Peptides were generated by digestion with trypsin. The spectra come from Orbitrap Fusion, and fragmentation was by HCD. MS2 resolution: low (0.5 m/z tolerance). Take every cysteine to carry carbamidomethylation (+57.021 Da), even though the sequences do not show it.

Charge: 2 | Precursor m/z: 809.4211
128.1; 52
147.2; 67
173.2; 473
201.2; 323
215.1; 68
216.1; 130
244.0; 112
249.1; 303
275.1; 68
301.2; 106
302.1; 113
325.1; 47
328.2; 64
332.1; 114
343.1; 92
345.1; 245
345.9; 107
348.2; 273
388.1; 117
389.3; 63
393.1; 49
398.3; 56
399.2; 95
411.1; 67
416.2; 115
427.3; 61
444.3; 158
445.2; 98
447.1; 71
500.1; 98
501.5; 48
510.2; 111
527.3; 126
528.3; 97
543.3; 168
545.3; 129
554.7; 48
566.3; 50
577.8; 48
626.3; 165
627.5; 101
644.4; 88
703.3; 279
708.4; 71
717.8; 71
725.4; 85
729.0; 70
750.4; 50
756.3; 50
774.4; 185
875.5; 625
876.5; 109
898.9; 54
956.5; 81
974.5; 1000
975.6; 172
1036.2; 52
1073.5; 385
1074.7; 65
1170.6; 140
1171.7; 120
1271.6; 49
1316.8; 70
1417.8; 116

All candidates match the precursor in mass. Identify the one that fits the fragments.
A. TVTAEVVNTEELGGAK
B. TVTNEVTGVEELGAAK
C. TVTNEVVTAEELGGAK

Answer C: TVTNEVVTAEELGGAK. Totals of matched b and y ions: 9 for A, 12 for B and 17 for C.

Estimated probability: 0.99
Marked peaks:
147.2: y1
275.1: y3
332.1: y4
703.3: y7
774.4: y8
875.5: y9
974.5: y10
1073.5: y11
1316.8: y13
1417.8: y14
201.2: b2
302.1: b3
416.2: b4
545.3: b5
644.4: b6
427.3: y5-H2O
756.3: y8-H2O
956.5: y10-H2O
398.3: b4-H2O
399.2: b4-NH3
527.3: b5-H2O
626.3: b6-H2O
725.4: b7-H2O
173.2: a2
388.1: a4 or y8^2+
876.5: y9 M+1
975.6: y10 M+1
1074.7: y11 M+1